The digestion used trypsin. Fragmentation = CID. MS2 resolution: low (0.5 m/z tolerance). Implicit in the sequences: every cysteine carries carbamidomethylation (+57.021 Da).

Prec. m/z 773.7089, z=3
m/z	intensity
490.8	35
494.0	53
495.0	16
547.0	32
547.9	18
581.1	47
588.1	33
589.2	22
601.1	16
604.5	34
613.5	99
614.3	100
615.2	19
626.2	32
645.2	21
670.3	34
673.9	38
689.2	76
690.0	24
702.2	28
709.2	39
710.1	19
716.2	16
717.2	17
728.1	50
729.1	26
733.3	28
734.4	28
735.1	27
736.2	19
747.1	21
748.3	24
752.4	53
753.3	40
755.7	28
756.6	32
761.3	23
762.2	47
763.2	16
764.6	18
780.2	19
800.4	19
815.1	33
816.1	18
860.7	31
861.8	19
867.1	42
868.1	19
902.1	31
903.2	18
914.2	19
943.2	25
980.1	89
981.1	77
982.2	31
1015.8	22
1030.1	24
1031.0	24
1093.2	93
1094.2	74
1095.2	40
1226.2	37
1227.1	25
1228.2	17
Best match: LAM[Oxidation]QEFMILPVGASSFSEAM[Oxidation]K
Assignment confidence: weak
Other possibilities: LAMQEFM[Oxidation]ILPVGASSFSEAM[Oxidation]K (very weak)
The fragments leave the site open.
Identified fragments (first sequence):
494.0,y4
495.0,y4 M+1
581.1,y5
613.5,y12²⁺
645.2,b11²⁺
670.3,y13²⁺
673.9,b12²⁺
709.2,b13²⁺
728.1,y6
729.1,y6 M+1
815.1,y7
816.1,y7 M+1
867.1,b7
868.1,b7 M+1
902.1,y8
903.2,y8 M+1
980.1,b8
1030.1,y10
1093.2,b9
1094.2,b9 M+1
1226.2,y12
1227.1,y12 M+1